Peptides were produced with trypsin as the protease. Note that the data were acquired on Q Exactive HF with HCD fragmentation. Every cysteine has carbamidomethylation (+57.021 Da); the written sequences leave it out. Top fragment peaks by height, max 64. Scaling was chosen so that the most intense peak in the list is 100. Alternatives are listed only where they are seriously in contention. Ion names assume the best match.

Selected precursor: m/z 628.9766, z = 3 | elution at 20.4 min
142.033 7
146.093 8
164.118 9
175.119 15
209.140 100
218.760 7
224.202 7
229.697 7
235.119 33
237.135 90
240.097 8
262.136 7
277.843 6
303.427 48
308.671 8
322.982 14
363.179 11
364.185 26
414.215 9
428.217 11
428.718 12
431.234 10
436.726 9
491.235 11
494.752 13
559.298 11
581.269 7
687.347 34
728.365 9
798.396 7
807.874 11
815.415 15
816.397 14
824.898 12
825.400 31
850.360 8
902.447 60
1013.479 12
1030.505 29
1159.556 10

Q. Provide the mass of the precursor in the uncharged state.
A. Neutral mass: 1883.908 Da; formula: (m/z − 1.00728) × 3.

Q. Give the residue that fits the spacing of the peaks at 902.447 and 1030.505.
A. The gap amounts to 128.058; the matching residue is glutamine (Q) at residue mass 128.059.

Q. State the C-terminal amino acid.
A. The residue is arginine (R).

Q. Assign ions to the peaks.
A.
m/z 175.119: y1+
m/z 431.234: y3+
m/z 559.298: y4+
m/z 687.347: y5+
m/z 815.415: y6+
m/z 902.447: y7+
m/z 1030.505: y8+
m/z 824.898: y13++
m/z 237.135: b2+
m/z 364.185: b6++
m/z 428.217: b7++
m/z 414.215: y3-NH3+
m/z 798.396: y6-NH3+
m/z 1013.479: y8-NH3+
m/z 816.397: y13-NH3++
m/z 209.140: a2+
m/z 235.119: PH internal
m/z 363.179: PHQ internal
m/z 491.235: PHQQ internal

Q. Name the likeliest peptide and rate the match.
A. HVPHQQQQSQQQQQR
Est. probability: 0.99

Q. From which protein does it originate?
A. Uncharacterized protein, isoform A (Dvir\GJ22725, B4LVK7), residues 493 to 507.

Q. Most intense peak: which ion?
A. At m/z 209.140 the ion is a2+, which denotes the first 2 residues (HV), charge 1+, minus CO.